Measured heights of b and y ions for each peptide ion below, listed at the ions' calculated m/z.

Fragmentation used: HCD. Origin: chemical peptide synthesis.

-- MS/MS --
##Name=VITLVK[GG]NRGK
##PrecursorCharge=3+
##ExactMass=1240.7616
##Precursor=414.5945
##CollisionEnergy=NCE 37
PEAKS
m/z 147.113, Int. 50 "y1"
m/z 204.134, Int. 60 "y2"
m/z 213.160, Int. 180 "b2"
m/z 314.207, Int. 30 "b3"
m/z 358.712, Int. 150 "y5(2+)"
m/z 360.235, Int. 80 "y3"
m/z 408.246, Int. 360 "y6(2+)"
m/z 464.788, Int. 160 "y7(2+)"
m/z 474.278, Int. 509 "y4"
m/z 515.312, Int. 140 "y8(2+)"
m/z 716.416, Int. 939 "y5"
m/z 815.485, Int. 999 "y6"
m/z 928.569, Int. 170 "y7"
m/z 1029.616, Int. 60 "y8"

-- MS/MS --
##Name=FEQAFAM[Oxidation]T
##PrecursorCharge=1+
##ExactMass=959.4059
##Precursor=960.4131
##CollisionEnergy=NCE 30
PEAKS
m/z 267.101, Int. 999 "y2"
m/z 277.118, Int. 450 "b2"
m/z 338.138, Int. 559 "y3"
m/z 405.177, Int. 919 "b3"
m/z 476.214, Int. 849 "b4"
m/z 485.206, Int. 310 "y4"
m/z 556.244, Int. 270 "y5"
m/z 623.282, Int. 519 "b5"
m/z 694.320, Int. 440 "b6"

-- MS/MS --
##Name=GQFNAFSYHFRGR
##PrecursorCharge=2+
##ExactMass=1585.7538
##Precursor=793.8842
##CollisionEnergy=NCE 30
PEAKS
m/z 175.119, Int. 450 "y1"
m/z 186.087, Int. 999 "b2"
m/z 232.140, Int. 500 "y2"
m/z 333.156, Int. 450 "b3"
m/z 461.736, Int. 150 "y7(2+)"
m/z 570.789, Int. 150 "y9(2+)"
m/z 627.810, Int. 300 "y10(2+)"
m/z 672.369, Int. 100 "y5"
m/z 701.344, Int. 699 "y11(2+)"
m/z 765.373, Int. 150 "y12(2+)"
m/z 835.432, Int. 100 "y6"
m/z 922.464, Int. 300 "y7"
m/z 1069.533, Int. 150 "y8"
m/z 1412.649, Int. 100 "b12"

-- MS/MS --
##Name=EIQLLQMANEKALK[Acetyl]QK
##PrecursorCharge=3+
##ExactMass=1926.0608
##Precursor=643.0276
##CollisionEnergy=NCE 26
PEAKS
m/z 147.113, Int. 20 "y1"
m/z 243.134, Int. 50 "b2"
m/z 275.171, Int. 20 "y2"
m/z 371.193, Int. 100 "b3"
m/z 443.771, Int. 10 "y7(2+)"
m/z 445.277, Int. 30 "y3"
m/z 484.277, Int. 40 "b4"
m/z 500.793, Int. 50 "y8(2+)"
m/z 536.311, Int. 110 "y9(2+)"
m/z 558.361, Int. 30 "y4"
m/z 597.361, Int. 10 "b5"
m/z 601.832, Int. 320 "y10(2+)"
m/z 629.398, Int. 40 "y5"
m/z 665.861, Int. 619 "y11(2+)"
m/z 685.361, Int. 10 "b12(2+)"
m/z 722.403, Int. 999 "y12(2+)"
m/z 757.493, Int. 20 "y6"
m/z 778.945, Int. 719 "y13(2+)"
m/z 842.974, Int. 519 "y14(2+)"
m/z 1000.579, Int. 30 "y8"
m/z 1071.616, Int. 50 "y9"
m/z 1202.656, Int. 30 "y10"
m/z 1330.715, Int. 10 "y11"

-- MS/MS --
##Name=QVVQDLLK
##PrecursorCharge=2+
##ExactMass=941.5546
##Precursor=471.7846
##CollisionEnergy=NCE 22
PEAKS
m/z 147.113, Int. 270 "y1"
m/z 228.134, Int. 340 "b2"
m/z 260.197, Int. 140 "y2"
m/z 308.687, Int. 80 "y5(2+)"
m/z 327.203, Int. 70 "b3"
m/z 358.221, Int. 679 "y6(2+)"
m/z 373.281, Int. 170 "y3"
m/z 407.755, Int. 20 "y7(2+)"
m/z 455.261, Int. 20 "b4"
m/z 488.308, Int. 480 "y4"
m/z 570.288, Int. 20 "b5"
m/z 616.366, Int. 939 "y5"
m/z 683.372, Int. 20 "b6"
m/z 715.435, Int. 999 "y6"
m/z 796.456, Int. 20 "b7"
m/z 814.503, Int. 50 "y7"

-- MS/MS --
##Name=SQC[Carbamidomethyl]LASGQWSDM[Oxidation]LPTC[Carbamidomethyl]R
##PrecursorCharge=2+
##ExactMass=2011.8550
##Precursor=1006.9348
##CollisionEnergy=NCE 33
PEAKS
m/z 175.119, Int. 100 "y1"
m/z 216.098, Int. 340 "b2"
m/z 335.150, Int. 70 "y2"
m/z 376.129, Int. 519 "b3"
m/z 436.197, Int. 60 "y3"
m/z 489.213, Int. 120 "b4"
m/z 533.250, Int. 999 "y4"
m/z 560.250, Int. 110 "b5"
m/z 646.334, Int. 180 "y5"
m/z 647.282, Int. 20 "b6"
m/z 793.370, Int. 160 "y6"
m/z 832.362, Int. 40 "b8"
m/z 908.396, Int. 120 "y7"
m/z 995.428, Int. 330 "y8"
m/z 1018.441, Int. 30 "b9"
m/z 1181.508, Int. 290 "y9"
m/z 1309.566, Int. 70 "y10"
m/z 1366.588, Int. 200 "y11"
m/z 1453.620, Int. 280 "y12"
m/z 1524.657, Int. 160 "y13"
m/z 1637.741, Int. 20 "y14"
m/z 1797.772, Int. 10 "y15"

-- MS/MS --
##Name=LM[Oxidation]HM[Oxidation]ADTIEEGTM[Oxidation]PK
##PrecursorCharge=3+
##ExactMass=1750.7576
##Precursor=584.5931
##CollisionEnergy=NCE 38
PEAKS
m/z 147.113, Int. 100 "y1"
m/z 244.166, Int. 999 "y2"
m/z 261.127, Int. 30 "b2"
m/z 273.114, Int. 20 "b4(2+)"
m/z 275.139, Int. 10 "y5(2+)"
m/z 308.633, Int. 30 "b5(2+)"
m/z 366.146, Int. 200 "b6(2+)"
m/z 391.201, Int. 160 "y3"
m/z 398.186, Int. 190 "b3"
m/z 416.670, Int. 100 "b7(2+)"
m/z 473.212, Int. 20 "b8(2+)"
m/z 492.249, Int. 90 "y4"
m/z 545.221, Int. 150 "b4"
m/z 549.270, Int. 569 "y5"
m/z 616.258, Int. 110 "b5"
m/z 678.313, Int. 360 "y6"
m/z 731.285, Int. 190 "b6"
m/z 807.355, Int. 420 "y7"
m/z 832.333, Int. 280 "b7"
m/z 920.439, Int. 30 "y8"
m/z 945.417, Int. 30 "b8"

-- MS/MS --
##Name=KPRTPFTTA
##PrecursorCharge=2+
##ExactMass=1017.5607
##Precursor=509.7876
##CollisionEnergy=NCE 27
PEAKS
m/z 191.103, Int. 529 "y2"
m/z 226.155, Int. 10 "b2"
m/z 292.150, Int. 90 "y3"
m/z 364.216, Int. 120 "b6(2+)"
m/z 382.256, Int. 20 "b3"
m/z 414.740, Int. 589 "b7(2+)"
m/z 445.740, Int. 40 "y8(2+)"
m/z 465.264, Int. 999 "b8(2+)"
m/z 536.271, Int. 30 "y5"
m/z 580.357, Int. 10 "b5"
m/z 637.319, Int. 20 "y6"
m/z 727.425, Int. 350 "b6"
m/z 793.420, Int. 70 "y7"
m/z 828.473, Int. 370 "b7"
m/z 890.473, Int. 629 "y8"
m/z 929.520, Int. 30 "b8"

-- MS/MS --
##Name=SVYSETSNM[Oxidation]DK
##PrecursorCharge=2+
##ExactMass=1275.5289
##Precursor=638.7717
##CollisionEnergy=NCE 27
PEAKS
m/z 147.113, Int. 20 "y1"
m/z 187.108, Int. 450 "b2"
m/z 262.140, Int. 30 "y2"
m/z 350.171, Int. 150 "b3"
m/z 409.175, Int. 30 "y3"
m/z 420.674, Int. 10 "y7(2+)"
m/z 437.203, Int. 60 "b4"
m/z 464.190, Int. 20 "y8(2+)"
m/z 523.218, Int. 80 "y4"
m/z 545.721, Int. 529 "y9(2+)"
m/z 566.246, Int. 10 "b5"
m/z 610.250, Int. 220 "y5"
m/z 667.293, Int. 20 "b6"
m/z 711.298, Int. 490 "y6"
m/z 840.340, Int. 410 "y7"
m/z 927.372, Int. 889 "y8"
m/z 1090.436, Int. 999 "y9"

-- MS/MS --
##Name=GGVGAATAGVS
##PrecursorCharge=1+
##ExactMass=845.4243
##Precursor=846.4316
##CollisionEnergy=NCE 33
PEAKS
m/z 271.140, Int. 956 "b4"
m/z 342.177, Int. 999 "b5"
m/z 413.214, Int. 912 "b6"
m/z 514.262, Int. 594 "b7"
m/z 585.299, Int. 333 "b8"
m/z 642.321, Int. 521 "b9"
m/z 741.389, Int. 521 "b10"

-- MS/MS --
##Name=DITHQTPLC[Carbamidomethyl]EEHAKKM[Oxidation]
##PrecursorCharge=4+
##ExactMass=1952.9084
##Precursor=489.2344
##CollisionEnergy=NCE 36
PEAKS
m/z 166.053, Int. 480 "y1"
m/z 229.118, Int. 390 "b2"
m/z 294.148, Int. 440 "y2"
m/z 298.145, Int. 50 "b5(2+)"
m/z 315.673, Int. 290 "y5(2+)"
m/z 330.166, Int. 10 "b3"
m/z 348.669, Int. 120 "b6(2+)"
m/z 350.157, Int. 60 "y8(3+)"
m/z 380.195, Int. 150 "y6(2+)"
m/z 397.196, Int. 40 "b7(2+)"
m/z 420.202, Int. 509 "y10(3+)"
m/z 422.243, Int. 200 "y3"
m/z 444.716, Int. 110 "y7(2+)"
m/z 453.885, Int. 20 "y11(3+)"
m/z 467.225, Int. 80 "b4"
m/z 524.731, Int. 999 "y8(2+)"
m/z 542.257, Int. 370 "y13(3+)"
m/z 575.940, Int. 599 "y14(3+)"
m/z 581.273, Int. 450 "y9(2+)"
m/z 595.283, Int. 180 "b5"
m/z 629.800, Int. 979 "y10(2+)"
m/z 680.323, Int. 210 "y11(2+)"
m/z 696.331, Int. 180 "b6"
m/z 744.353, Int. 120 "y12(2+)"
m/z 759.382, Int. 70 "y6"
m/z 888.424, Int. 80 "y7"
m/z 1048.455, Int. 60 "y8"

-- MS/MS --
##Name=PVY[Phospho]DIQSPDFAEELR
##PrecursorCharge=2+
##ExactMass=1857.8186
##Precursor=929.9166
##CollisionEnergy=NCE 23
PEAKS
m/z 175.119, Int. 80 "y1"
m/z 197.128, Int. 100 "b2"
m/z 288.203, Int. 80 "y2"
m/z 417.246, Int. 30 "y3"
m/z 440.158, Int. 200 "b3"
m/z 546.288, Int. 90 "y4"
m/z 555.185, Int. 380 "b4"
m/z 617.325, Int. 100 "y5"
m/z 668.269, Int. 559 "b5"
m/z 764.394, Int. 130 "y6"
m/z 796.328, Int. 649 "b6"
m/z 831.856, Int. 70 "y13(2+)"
m/z 883.360, Int. 330 "b7"
m/z 976.473, Int. 789 "y8"
m/z 1063.505, Int. 999 "y9"
m/z 1095.439, Int. 70 "b9"
m/z 1191.564, Int. 539 "y10"
m/z 1304.648, Int. 140 "y11"
m/z 1313.545, Int. 30 "b11"
m/z 1419.675, Int. 110 "y12"
m/z 1662.705, Int. 120 "y13"

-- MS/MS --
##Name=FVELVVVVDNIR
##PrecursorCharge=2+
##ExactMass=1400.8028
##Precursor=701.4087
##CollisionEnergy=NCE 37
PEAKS
m/z 175.119, Int. 200 "y1"
m/z 247.144, Int. 609 "b2"
m/z 288.203, Int. 70 "y2"
m/z 376.187, Int. 509 "b3"
m/z 402.246, Int. 420 "y3"
m/z 489.271, Int. 190 "b4"
m/z 517.273, Int. 120 "y4"
m/z 588.339, Int. 30 "b5"
m/z 616.341, Int. 290 "y5"
m/z 715.410, Int. 529 "y6"
m/z 814.478, Int. 999 "y7"
m/z 913.547, Int. 599 "y8"
m/z 1026.631, Int. 250 "y9"
m/z 1155.673, Int. 350 "y10"